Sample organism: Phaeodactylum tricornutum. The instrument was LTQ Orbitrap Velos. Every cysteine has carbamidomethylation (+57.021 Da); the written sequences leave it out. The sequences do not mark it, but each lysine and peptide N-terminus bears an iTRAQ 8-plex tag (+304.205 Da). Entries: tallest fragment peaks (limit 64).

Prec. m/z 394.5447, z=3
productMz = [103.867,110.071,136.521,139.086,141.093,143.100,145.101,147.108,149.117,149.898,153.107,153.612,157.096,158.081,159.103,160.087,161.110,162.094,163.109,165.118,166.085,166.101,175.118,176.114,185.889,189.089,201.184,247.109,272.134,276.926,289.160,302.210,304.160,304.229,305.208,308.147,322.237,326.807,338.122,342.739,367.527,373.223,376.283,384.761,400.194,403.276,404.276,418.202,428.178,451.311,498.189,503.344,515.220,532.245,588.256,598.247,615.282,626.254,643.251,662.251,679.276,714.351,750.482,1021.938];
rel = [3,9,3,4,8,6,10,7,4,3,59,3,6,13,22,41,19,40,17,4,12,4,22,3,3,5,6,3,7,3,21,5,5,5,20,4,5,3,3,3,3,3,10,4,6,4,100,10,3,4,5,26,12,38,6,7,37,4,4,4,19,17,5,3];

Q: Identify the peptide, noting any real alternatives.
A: VVM(ox)NENR [confident, 99%]

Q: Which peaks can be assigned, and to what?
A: 404.276 b1; 532.245 y4; 615.282 y5-CH4SO; 503.344 b2; 175.118 y1; 289.160 y2; 305.208 whole tag; 679.276 y5; 714.351 y6-CH4SO; 515.220 y4-NH3; 418.202 y3; 376.283 a1; 272.134 y2-NH3; 400.194 y3-H2O; 662.251 y5-NH3

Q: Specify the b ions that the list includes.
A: b1 and b2.

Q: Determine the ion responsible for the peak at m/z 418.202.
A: The ion y3 gives the peak at m/z 418.202; it corresponds to the last 3 residues (ENR), charge 1+.

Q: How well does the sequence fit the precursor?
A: m/z (calc) = 394.5465; error = -4.6 ppm.